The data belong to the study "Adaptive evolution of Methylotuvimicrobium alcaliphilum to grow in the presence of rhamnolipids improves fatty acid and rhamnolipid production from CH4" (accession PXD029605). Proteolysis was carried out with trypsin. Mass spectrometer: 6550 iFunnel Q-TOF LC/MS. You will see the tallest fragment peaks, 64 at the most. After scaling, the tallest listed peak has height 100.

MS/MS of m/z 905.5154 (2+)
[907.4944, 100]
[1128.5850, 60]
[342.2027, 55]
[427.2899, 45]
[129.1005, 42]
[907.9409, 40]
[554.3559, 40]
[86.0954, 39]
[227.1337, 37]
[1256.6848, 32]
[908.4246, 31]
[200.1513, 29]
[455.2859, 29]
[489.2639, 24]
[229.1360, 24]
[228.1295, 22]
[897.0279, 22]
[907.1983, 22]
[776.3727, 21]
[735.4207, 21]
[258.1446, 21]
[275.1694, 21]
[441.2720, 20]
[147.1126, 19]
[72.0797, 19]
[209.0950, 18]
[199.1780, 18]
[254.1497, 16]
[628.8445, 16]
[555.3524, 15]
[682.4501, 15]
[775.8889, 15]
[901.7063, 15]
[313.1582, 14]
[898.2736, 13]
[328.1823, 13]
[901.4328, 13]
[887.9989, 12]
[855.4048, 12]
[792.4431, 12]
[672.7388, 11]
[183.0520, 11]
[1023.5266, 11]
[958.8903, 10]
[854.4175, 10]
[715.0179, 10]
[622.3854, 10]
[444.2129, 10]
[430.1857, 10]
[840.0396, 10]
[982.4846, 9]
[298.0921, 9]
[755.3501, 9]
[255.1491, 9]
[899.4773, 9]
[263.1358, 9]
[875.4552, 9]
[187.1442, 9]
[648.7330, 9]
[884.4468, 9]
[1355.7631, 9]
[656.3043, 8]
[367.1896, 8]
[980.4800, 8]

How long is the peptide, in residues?
The peptide is 17 residues long.

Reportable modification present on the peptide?
No, none.

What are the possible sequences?
ILDIVKPGVVTGEDVQK (almost certain, 99%)

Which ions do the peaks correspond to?
72.0797 Imm-V
86.0954 Imm-L/I
129.1005 y1-H2O
147.1126 y1
199.1780 a2
254.1497 internal PGV
258.1446 y2-NH3
275.1694 y2
342.2027 b3
427.2899 a4
441.2720 internal LDIV
455.2859 b4
489.2639 y4
554.3559 b5
628.8445 y12++
682.4501 b6
776.3727 y7
792.4431 y15++
875.4552 y8
1128.5850 y11
1256.6848 y12
1355.7631 y13